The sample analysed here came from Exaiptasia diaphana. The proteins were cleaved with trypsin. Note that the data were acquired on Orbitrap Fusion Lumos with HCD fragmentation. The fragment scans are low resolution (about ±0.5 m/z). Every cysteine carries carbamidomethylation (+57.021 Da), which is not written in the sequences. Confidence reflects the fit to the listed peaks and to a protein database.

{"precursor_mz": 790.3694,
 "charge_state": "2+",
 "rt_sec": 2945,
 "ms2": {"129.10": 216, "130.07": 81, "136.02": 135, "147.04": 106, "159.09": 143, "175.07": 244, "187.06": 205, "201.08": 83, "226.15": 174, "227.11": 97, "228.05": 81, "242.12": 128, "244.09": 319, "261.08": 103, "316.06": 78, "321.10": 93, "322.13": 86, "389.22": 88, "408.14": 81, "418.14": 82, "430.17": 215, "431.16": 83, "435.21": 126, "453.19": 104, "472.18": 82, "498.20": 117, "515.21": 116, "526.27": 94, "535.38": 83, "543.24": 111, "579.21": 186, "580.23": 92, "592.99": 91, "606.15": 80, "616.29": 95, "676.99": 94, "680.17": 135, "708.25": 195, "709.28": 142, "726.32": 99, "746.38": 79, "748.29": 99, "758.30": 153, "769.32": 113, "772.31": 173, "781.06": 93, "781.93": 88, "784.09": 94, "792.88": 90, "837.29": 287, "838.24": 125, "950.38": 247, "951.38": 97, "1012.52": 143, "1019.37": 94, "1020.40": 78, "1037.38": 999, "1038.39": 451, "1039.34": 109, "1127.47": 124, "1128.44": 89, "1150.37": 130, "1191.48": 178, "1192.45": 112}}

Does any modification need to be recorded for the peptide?
None.

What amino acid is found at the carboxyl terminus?
R, arginine.

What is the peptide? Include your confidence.
1. GEENISLEEGSPYR	confident, 99%

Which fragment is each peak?
136.02 -> imm(Y), 159.09 -> a2, 175.07 -> y1, 187.06 -> b2, 316.06 -> b3, 321.10 -> y2-NH3, 418.14 -> y3-NH3, 430.17 -> b4, 431.16 -> b4 isotope, 435.21 -> y3, 515.21 -> a5, 543.24 -> b5, 579.21 -> y5, 580.23 -> y5 isotope, 708.25 -> y6, 726.32 -> b7-NH3, 837.29 -> y7, 838.24 -> y7 isotope, 950.38 -> y8, 951.38 -> y8 isotope, 1019.37 -> y9-H2O, 1037.38 -> y9, 1038.39 -> y9 isotope, 1127.47 -> b11-H2O, 1150.37 -> y10